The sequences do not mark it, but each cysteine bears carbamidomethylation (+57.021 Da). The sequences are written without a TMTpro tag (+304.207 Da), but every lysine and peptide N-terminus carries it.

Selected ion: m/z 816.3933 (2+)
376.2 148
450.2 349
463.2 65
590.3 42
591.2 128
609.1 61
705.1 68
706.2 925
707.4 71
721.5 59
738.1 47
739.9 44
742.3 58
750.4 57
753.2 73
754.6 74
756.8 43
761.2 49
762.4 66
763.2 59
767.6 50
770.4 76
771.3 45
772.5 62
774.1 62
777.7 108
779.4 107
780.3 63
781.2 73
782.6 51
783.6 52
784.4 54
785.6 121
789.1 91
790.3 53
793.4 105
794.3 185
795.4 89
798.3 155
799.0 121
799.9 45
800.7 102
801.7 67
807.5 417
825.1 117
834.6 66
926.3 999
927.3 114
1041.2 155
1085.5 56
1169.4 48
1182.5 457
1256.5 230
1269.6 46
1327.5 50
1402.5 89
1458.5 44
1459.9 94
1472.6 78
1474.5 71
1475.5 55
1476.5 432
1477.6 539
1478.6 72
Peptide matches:
* ASQN[Deamidated]TSSSNSSTR (98%)
Modifications: deamidation on N4; Theoretical neutral mass: 1630.7719 Da; Explained intensity: 47%; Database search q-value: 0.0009; Source protein: Zinc finger RNA-binding protein (ZFR, Q96KR1); Organism: Homo sapiens; Order not shown by the fragments: S7-N9, S11-R13
Peak annotations:
  376.2 b1
  450.2 y4
  463.2 b2
  591.2 b3
  706.2 b4
  707.4 b4 isotope
  738.1 y7
  779.4 a5
  789.1 b5-H2O
  825.1 y8
  926.3 y9
  927.3 y9 isotope
  1041.2 y10
  1169.4 y11
  1182.5 b9
  1256.5 y12
  1269.6 b10

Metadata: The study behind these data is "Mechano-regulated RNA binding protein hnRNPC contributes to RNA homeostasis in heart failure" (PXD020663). The sample derives from Homo sapiens. Proteins were digested with trypsin. Run on Orbitrap Fusion Lumos, fragmented with CID. Fragment m/z values are accurate only to about 0.5.